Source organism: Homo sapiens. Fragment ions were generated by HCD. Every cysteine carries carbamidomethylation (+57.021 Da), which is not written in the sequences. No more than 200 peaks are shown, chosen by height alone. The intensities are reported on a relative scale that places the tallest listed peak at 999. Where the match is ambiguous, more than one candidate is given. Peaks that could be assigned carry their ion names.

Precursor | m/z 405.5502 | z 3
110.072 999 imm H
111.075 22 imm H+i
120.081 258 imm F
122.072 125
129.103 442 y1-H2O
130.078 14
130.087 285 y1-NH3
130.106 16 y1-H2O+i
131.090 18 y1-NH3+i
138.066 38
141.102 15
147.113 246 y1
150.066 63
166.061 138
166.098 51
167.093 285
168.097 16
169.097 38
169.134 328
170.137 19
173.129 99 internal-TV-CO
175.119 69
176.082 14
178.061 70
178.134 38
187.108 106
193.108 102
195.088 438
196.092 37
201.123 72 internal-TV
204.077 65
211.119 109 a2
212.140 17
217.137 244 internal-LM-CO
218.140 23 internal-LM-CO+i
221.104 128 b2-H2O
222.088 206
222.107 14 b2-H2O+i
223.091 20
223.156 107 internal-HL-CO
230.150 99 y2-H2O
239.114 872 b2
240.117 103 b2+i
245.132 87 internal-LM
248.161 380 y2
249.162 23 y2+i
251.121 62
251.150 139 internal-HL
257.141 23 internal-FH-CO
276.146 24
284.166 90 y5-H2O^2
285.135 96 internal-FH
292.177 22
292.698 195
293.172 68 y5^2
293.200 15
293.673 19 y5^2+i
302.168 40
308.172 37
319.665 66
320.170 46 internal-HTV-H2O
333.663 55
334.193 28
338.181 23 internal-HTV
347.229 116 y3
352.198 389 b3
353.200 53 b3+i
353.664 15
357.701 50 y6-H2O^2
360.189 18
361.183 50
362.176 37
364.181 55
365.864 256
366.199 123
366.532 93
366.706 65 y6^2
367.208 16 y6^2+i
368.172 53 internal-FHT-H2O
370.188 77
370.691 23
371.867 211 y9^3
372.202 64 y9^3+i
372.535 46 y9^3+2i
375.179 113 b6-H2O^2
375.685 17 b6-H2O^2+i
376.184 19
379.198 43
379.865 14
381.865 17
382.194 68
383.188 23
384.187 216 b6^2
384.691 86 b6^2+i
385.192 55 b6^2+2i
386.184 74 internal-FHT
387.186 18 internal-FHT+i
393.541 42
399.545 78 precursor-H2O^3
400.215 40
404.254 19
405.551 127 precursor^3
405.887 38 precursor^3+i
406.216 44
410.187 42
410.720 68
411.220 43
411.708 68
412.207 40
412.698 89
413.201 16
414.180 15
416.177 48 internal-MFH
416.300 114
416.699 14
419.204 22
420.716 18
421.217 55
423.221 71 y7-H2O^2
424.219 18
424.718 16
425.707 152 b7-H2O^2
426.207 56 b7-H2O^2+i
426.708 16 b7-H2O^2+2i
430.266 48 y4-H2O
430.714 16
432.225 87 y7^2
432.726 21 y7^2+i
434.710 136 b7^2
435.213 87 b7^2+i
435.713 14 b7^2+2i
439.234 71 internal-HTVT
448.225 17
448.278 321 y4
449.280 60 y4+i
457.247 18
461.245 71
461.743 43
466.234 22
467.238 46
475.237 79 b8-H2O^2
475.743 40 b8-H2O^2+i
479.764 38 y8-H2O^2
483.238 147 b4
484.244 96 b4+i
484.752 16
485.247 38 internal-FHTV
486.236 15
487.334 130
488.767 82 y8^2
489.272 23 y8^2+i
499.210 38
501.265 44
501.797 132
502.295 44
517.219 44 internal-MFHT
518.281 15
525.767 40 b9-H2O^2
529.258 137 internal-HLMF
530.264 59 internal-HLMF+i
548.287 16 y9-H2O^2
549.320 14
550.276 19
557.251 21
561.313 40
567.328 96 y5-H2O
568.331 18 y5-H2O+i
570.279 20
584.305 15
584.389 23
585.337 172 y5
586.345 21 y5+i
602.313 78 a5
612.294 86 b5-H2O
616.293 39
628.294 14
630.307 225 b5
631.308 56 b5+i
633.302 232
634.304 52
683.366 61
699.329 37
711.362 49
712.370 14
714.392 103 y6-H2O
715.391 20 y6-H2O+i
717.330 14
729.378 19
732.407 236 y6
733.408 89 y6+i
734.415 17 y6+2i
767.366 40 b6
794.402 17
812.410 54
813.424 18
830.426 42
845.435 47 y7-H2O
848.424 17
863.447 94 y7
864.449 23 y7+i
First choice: THLMFHTVTK [high]
Calculated monoisotopic mass: 1213.6278 Da
Share of listed intensity explained: 63%
Cleavages seen: 9 of 9
Protein's organism: Homo sapiens
Observed mass: 1213.629 Da
Order not fixed by the main ion series: none